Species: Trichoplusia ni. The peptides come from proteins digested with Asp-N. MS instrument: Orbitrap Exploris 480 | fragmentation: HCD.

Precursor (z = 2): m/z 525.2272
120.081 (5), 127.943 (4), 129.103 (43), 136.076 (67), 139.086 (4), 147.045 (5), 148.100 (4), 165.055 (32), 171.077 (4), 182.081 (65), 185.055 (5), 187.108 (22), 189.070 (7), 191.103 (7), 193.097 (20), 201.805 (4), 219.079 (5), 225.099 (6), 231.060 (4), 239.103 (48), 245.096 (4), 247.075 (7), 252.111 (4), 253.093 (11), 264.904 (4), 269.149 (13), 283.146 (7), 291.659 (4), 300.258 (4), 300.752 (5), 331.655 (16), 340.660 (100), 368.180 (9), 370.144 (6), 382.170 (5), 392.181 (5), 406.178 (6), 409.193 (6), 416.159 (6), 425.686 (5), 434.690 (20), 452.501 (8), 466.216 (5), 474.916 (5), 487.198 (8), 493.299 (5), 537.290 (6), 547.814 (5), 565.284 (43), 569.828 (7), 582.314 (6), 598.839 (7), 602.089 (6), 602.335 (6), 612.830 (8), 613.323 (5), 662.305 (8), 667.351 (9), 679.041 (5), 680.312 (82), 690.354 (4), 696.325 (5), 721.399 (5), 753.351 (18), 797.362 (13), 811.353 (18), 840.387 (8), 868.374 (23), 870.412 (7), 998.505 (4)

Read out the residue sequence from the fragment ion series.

The precursor's neutral mass is 1048.440 Da, given m/z 525.2272 and charge 2+.

y series read C-terminus first; origin at water plus a proton (19.018):
y1 182.081: +163.063 = Y
y2 239.103: +57.022 = G
y3 370.144: +131.041 = M
y 797.362: +427.218 = a stretch that the mass alone does not identify
Between the last y ion and the whole peptide (MH+): 252.09 = maybe D + H; order not shown

We read the b series from the N-terminus, starting from a proton (1.007):
b2 253.093: +252.086 = maybe D + H; order not shown
b3 409.193: +156.100 = R
b4 466.216: +57.023 = G
b5 565.284: +99.068 = V
b6 680.312: +115.028 = D
b7 811.353: +131.041 = M
b8 868.374: +57.021 = G
Whole peptide (MH+, less water) minus the last b ion: 163.06 = Y

So far the sequence reads [gap 252.086]RGVDMGY, with masses in place of the unread parts.

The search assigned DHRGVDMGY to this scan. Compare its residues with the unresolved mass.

The gap of 252.086 is DH, calculated 252.086.
Calculated mass 1048.440 Da; observed 1048.440 Da.

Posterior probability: 99%
Assigned peaks: 136.076 is immonium Y; 182.081 is y1; 189.070 is internal-MG; 219.079 is internal-DM-CO; 225.099 is a2; 239.103 is y2; 247.075 is internal-DM; 253.093 is b2; 283.146 is b5++; 331.655 is b6-H2O++; 340.660 is b6++; 370.144 is y3; 406.178 is b7++; 409.193 is b3; 425.686 is b8-H2O++; 434.690 is b8++; 466.216 is b4; 537.290 is a5; 565.284 is b5; 662.305 is b6-H2O; 680.312 is b6; 797.362 is y7; 811.353 is b7; 868.374 is b8